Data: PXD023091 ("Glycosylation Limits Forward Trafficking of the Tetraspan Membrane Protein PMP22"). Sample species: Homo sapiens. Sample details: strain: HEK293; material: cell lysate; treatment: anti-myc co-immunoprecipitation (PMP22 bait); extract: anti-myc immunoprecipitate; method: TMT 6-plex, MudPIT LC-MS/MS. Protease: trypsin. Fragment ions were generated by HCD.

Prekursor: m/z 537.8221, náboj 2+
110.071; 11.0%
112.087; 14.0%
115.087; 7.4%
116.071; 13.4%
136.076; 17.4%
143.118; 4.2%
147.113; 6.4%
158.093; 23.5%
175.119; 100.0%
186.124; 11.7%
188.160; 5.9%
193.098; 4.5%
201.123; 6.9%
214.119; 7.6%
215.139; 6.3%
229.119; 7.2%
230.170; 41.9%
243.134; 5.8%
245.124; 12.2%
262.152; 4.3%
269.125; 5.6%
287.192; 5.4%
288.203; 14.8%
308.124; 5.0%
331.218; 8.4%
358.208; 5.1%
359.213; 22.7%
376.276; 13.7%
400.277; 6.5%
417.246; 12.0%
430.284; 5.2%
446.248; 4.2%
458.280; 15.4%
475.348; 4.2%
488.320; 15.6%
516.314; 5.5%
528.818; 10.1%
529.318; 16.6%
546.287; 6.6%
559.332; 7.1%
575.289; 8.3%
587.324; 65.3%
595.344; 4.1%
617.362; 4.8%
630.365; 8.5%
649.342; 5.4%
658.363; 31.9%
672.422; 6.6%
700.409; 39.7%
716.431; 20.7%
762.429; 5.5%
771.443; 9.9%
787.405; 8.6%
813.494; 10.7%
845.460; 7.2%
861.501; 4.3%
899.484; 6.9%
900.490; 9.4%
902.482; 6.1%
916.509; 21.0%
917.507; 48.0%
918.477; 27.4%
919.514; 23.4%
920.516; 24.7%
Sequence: (tmt)-EVEILSR
ID confidence: 0.50
Not ruled out: (tmt)-EVELLSR - 0.50
Neutral mass: 1073.630 Da
Peaks accounted for (first sequence):
  175.119 y1
  262.152 y2
  488.320 y4
  617.362 y5
  716.431 y6
  359.213 b1
  458.280 b2
  587.324 b3
  700.409 b4
  813.494 b5
  158.093 y1-NH3
  245.124 y2-NH3
  358.208 y3-NH3
  331.218 a1
  430.284 a2
  559.332 a3
  528.818 p-H2O^2
  201.123 internal LS
  215.139 internal EI-CO
  229.119 internal VE
  243.134 internal EI
  112.087 immonium R-NH3
  230.170 cleaved tag